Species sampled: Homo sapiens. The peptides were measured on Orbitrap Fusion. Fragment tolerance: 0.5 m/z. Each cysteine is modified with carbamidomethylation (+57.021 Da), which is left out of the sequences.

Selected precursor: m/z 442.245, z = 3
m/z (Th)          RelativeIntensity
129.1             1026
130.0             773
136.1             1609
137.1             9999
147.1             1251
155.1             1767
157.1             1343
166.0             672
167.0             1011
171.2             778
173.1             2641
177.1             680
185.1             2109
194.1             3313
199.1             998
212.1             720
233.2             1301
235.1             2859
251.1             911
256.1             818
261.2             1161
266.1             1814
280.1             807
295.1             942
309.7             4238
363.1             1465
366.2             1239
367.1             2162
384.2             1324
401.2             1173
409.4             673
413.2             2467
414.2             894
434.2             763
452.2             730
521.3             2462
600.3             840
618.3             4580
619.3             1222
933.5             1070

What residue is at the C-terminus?
K, lysine.

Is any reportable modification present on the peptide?
Yes, the following: a heavy SILAC label on K2 and a heavy SILAC label on K12.

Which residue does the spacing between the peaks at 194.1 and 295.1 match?
A residue mass of 101.0, that of threonine (T), matches the observed gap of 101.0.

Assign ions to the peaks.
y1 +K[Label:13C(6)15N(2)] = 155.1 | y2 +T = 256.1 | y3 +Q = 384.2 | y4 +H = 521.3 | y4++ = 261.2 | y5 +P = 618.3 | y5++ = 309.7 | y8 +SLD = 933.5 | b2 +GK[Label:13C(6)15N(2)] = 194.1 | b3 +T = 295.1 | y1-H2O = 137.1 | y3-H2O = 366.2 | y5-H2O = 600.3 | b2-NH3 = 177.1 | a2 = 166.0 | y6++ or y3-NH3 = 367.1 | y5 isotope = 619.3

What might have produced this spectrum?
GK[Label:13C(6)15N(2)]TPSLDPHQTK[Label:13C(6)15N(2)] (prob. 99%)